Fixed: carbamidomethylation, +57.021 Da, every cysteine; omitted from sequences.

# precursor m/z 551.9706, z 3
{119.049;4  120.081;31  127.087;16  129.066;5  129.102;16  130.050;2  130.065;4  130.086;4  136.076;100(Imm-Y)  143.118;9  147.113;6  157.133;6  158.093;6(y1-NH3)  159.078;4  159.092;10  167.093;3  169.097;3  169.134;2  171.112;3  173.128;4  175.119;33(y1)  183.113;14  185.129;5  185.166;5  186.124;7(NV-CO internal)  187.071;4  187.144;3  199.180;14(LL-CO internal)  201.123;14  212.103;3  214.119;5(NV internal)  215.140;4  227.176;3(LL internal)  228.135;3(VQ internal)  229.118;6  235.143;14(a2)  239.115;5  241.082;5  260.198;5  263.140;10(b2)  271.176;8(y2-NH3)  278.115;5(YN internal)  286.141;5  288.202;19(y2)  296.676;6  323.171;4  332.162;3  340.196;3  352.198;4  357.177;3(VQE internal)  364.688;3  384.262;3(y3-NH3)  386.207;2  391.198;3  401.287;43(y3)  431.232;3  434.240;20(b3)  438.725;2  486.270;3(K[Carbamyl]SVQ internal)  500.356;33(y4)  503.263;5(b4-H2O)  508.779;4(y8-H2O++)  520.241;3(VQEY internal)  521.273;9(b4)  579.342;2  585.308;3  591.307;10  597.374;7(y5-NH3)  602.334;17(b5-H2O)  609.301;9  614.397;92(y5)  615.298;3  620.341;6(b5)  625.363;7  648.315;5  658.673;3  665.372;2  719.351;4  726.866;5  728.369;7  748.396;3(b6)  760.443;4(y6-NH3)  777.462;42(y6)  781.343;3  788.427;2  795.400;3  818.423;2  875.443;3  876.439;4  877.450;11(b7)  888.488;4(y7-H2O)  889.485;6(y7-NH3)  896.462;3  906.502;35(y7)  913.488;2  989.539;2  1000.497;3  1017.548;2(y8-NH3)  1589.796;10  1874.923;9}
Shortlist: {"YVK[Carbamyl]SVQEYNVLLR": "90%"}
Chemical formula: C75H120N20O22
Monoisotopic mass: 1652.8886 Da
Intensity explained: 62%
Bond coverage: 11 of 12
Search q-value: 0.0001
Order taken from the database: Y1-V2

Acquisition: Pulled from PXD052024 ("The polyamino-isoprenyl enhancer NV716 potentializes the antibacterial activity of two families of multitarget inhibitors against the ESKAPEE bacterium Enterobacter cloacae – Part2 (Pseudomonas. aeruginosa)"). Species: Pseudomonas aeruginosa BWHPSA046. Conditions of this sample: strain: PAO1; material: total cell lysate; extract: streptavidin enrichment of desthiobiotin-clicked proteins. The protease here was trypsin. Analysis was carried out on Q Exactive Plus. Fragment peaks have been charge-reduced to 1+ wherever their charge could be determined.